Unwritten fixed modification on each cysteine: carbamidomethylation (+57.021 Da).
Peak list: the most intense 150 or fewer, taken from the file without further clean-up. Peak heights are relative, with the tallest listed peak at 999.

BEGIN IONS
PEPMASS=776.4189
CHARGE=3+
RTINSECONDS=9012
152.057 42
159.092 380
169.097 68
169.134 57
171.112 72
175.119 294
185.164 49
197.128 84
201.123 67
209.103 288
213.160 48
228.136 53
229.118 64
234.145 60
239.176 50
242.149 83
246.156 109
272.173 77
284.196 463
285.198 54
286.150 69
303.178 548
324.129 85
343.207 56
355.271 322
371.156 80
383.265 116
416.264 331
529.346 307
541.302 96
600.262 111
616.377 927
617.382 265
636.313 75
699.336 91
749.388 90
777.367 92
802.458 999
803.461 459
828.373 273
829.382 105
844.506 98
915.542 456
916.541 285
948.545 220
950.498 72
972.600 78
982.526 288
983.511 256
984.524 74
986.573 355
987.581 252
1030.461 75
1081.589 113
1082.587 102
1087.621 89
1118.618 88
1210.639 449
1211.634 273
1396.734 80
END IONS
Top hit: IGIVPASDTGAVEMALWSLLGAR
Posterior probability: 0.99
Next best: n/a
Modified residues: none; Elemental formula: C104H171N27O31S; Monoisotopic mass: 2326.2355 Da; Intensity explained: 77%; Bond coverage: 15 of 22; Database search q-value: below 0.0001; Neutral mass: 2326.235 Da; Order taken from the database: I1-G2, P5-A11
Matched peaks:
y1 175.119
y2 246.156
y3 303.178
y4 416.264
y5 529.346
y6 616.377
y7 802.458
y8 915.542
y9 986.573
b2 171.112
b3 284.196
b4 383.265
b11 982.526
b12 1081.589
b13 1210.639
y3-NH3 286.150
a4 355.271
internal PA 169.097
internal VP-CO 169.134
internal IV-CO 185.164
internal VP 197.128
internal SL 201.123
internal IV 213.160
internal GAV 228.136
internal VE 229.118
internal LGA 242.149
internal PASD 371.156
W immonium 159.092
b3 13C 285.198
y6 13C 617.382
y7 13C 803.461
y8 13C 916.541
y9 13C 987.581
b12 13C 1082.587
b13 13C 1211.634
Probably co-isolated: AHDAQLIAYVKPVLEAAGVADKFQILAPR/4 at m/z 776.94, with b2 209.103, y2 272.173, b3 324.129, y3 343.207, b6 636.313, y7 844.506, y8 972.600, y9 1087.621

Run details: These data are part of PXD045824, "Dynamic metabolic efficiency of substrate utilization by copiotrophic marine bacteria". Species listed for the study: Alteromonas macleodii and Ruegeria pomeroyi DSS-3. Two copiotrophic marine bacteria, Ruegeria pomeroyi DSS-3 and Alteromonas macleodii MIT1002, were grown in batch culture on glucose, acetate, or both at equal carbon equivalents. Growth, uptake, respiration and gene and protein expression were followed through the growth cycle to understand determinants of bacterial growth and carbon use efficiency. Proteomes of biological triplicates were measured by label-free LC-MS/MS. Recorded for this sample: strain: DSS-3; material: cells; medium: acetate. Digestion of the proteins employed trypsin. Acquisition was done on Orbitrap Fusion.